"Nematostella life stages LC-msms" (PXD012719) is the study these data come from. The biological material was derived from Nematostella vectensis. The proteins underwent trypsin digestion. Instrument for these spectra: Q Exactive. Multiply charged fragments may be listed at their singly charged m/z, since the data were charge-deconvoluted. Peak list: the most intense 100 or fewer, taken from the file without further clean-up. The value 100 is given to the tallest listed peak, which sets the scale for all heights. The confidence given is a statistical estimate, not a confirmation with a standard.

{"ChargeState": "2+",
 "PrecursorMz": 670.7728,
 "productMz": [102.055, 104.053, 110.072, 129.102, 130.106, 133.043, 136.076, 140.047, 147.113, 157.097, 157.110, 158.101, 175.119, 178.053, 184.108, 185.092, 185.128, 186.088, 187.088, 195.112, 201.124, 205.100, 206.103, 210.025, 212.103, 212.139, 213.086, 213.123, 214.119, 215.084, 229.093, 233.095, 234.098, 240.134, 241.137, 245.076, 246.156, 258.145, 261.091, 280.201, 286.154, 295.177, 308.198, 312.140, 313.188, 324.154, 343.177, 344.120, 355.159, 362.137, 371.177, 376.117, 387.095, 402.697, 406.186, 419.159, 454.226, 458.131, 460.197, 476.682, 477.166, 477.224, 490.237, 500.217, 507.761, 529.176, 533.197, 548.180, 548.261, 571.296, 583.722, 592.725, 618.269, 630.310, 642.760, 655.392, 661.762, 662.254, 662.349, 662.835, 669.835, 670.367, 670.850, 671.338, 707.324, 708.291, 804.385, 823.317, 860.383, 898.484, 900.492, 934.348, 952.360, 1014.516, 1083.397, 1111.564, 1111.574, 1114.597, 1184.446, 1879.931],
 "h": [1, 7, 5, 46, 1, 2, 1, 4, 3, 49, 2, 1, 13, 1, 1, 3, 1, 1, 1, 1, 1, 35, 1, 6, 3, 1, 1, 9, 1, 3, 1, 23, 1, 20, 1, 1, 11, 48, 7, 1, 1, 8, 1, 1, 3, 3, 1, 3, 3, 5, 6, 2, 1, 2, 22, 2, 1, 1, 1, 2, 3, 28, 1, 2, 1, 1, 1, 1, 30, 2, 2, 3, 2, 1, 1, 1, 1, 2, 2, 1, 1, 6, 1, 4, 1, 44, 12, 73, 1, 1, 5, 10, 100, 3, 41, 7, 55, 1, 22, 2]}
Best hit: GVTMEDC[Carbamidomethyl]AAC[Carbamidomethyl]AR, firm, 99%
Modified residues: carbamidomethylation on C7 and carbamidomethylation on C10
Theoretical neutral mass: 1339.5319 Da
Error: -0.6 ppm
Matched intensity: 77%
Backbone bonds with an ion: 10 of 11
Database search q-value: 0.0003
Protein match: Formimidoyltransferase-cyclodeaminase (NEMVEDRAFT_v1g162049, A7RRV9)
Protein positions: 130-141
Protein's organism: Nematostella vectensis
Measured neutral mass: 1339.531 Da
Order taken from the database: G1-V2
Fragment ions:
102.055 → E immonium
104.053 → M immonium
129.102 → a2+
130.106 → a2+ isotope
133.043 → C(cam) immonium
157.097 → b2+
158.101 → b2+ isotope
175.119 → y1+
201.124 → internal VT
205.100 → internal TM-CO
206.103 → internal TM-CO isotope
215.084 → internal TM-H2O
233.095 → internal TM
234.098 → internal TM isotope
240.134 → b3-H2O+
241.137 → b3-H2O+ isotope
245.076 → internal ED
246.156 → y2+
258.145 → b3+
261.091 → internal ME
362.137 → internal TME
371.177 → b4-H2O+
376.117 → internal MED
406.186 → y3+
460.197 → y4-NH3+
476.682 → y8++
477.166 → internal TMED
477.224 → y4+
500.217 → b5-H2O+
533.197 → y9-H2O++
548.261 → y5+
583.722 → y10-H2O++
592.725 → y10++
661.762 → precursor-H2O++
662.254 → precursor-NH3++
708.291 → y6+
823.317 → y7+
934.348 → y8-H2O+
952.360 → y8+
1083.397 → y9+
1184.446 → y10+